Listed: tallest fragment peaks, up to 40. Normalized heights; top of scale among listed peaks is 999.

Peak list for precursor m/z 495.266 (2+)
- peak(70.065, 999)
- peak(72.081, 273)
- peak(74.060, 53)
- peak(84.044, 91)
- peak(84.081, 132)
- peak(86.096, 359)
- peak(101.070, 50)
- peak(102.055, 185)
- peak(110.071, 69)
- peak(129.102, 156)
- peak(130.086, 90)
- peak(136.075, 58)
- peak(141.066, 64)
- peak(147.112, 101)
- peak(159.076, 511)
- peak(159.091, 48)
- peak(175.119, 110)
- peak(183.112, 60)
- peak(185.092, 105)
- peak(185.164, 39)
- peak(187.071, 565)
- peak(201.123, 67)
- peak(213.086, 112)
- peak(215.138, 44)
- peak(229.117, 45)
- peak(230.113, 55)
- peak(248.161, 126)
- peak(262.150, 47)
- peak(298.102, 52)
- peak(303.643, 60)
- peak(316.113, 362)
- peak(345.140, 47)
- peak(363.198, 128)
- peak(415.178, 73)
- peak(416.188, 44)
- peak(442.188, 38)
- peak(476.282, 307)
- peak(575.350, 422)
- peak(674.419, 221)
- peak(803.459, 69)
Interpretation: DAEVVLTSR
Estimated confidence: 99%
Elemental formula: C41H72N12O16
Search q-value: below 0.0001
Source protein: Twinkle mtDNA helicase (TWNK, Q96RR1)
Observed mass: 988.517 Da
Residues the ladder does not order: D1-A2
Marked peaks:
72.081  imm V
74.060  imm T
84.044  imm E-H2O
86.096  imm L/I
102.055  imm E
159.076  a2
175.119  y1
187.071  b2
201.123  EV-CO internal
215.138  LT internal
229.117  EV internal
262.150  y2
298.102  b3-H2O
316.113  b3
363.198  y3
415.178  b4
476.282  y4
575.350  y5
674.419  y6
803.459  y7

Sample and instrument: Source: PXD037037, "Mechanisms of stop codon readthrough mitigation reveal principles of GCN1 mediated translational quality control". Organisms in this study: Caenorhabditis elegans and Homo sapiens. The sample was digested using trypsin. Mass spectrometer: Q Exactive HF. Fragmentation method: HCD.